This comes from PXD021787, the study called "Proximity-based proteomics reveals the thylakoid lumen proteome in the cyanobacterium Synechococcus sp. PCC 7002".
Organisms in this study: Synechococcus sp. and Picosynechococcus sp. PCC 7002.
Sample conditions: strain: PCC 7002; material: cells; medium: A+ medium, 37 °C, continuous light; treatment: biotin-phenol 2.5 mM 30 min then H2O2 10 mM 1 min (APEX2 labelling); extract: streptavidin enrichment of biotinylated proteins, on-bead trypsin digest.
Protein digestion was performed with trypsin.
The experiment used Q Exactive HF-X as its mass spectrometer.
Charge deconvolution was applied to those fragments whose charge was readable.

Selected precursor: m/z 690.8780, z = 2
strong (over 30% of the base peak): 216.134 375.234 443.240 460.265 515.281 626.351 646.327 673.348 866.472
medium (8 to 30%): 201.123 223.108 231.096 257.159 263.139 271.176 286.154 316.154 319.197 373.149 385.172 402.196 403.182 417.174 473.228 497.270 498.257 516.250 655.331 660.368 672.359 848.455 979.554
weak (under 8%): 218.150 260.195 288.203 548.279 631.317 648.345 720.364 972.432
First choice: DASKLPEALHTAK [fairly high, 90%]
Elemental formula: C60H101N17O20; Calculated monoisotopic mass: 1379.7409 Da; Precursor error: +0.4 ppm; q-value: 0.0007; Precursor neutral mass: 1379.741 Da
Annotated peaks: 201.12 [y2-NH3], 218.15 [y2], 319.20 [y3], 385.17 [b4-NH3], 402.20 [b4], 497.27 [b5-H2O], 498.26 [b5-NH3], 515.28 [b5], 548.28 [int(PEALH)], 848.46 [y8-H2O], 866.47 [y8], 979.55 [y9]